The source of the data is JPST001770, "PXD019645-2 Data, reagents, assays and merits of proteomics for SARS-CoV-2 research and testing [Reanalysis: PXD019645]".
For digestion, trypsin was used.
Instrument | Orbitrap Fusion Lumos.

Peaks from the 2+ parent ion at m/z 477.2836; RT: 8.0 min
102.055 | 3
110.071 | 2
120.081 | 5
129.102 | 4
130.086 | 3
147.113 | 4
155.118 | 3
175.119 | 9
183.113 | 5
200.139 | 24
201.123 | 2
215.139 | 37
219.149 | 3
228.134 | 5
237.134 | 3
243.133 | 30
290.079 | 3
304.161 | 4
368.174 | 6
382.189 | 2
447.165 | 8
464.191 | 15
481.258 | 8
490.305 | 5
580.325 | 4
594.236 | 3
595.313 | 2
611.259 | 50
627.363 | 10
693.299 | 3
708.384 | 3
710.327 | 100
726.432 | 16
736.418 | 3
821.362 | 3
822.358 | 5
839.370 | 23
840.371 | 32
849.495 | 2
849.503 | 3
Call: NIVHMLVK [99%]
Mods: none
Chemical formula: C43H76N12O10S
Mass error: -0.2 ppm
Explained intensity: 17%
Order taken from the database: N1-I2, M5-L6
Peak labels: 110.071 (immonium H) | 129.102 (y1-H2O) | 130.086 (y1-NH3) | 147.113 (y1) | 200.139 (a2) | 228.134 (b2) | 490.305 (y4) | 627.363 (y5) | 708.384 (b6) | 726.432 (y6)